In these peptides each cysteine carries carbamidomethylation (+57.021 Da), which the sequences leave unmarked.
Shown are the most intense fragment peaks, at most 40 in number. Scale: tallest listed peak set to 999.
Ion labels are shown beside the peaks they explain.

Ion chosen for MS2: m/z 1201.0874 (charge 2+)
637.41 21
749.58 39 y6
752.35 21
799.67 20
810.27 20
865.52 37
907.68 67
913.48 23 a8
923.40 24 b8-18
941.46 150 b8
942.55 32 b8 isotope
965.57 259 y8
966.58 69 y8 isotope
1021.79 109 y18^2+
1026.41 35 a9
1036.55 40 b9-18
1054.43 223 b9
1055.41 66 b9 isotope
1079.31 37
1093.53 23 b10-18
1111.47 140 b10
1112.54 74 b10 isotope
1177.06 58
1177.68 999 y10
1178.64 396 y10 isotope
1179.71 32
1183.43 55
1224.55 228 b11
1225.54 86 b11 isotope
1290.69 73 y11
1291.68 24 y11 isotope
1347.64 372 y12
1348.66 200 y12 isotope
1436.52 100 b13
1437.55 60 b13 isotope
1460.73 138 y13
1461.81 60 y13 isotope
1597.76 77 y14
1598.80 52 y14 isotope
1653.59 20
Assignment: LMDIDSEHLGIPDSEYQAIVR (confidence 99%)
PTMs: none | Intensity explained: 91% | Protein match: Proliferating cell nuclear antigen (Os02g0805200, P17070) | Measured neutral mass: 2400.160 Da

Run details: Origin (species): Oryza sativa. The sample: material: undifferentiated cultured cells; extract: tryptic digest. Digestion: trypsin. MS/MS acquired on LTQ Orbitrap. Fragments were measured at unit resolution, so match them within 0.5 m/z.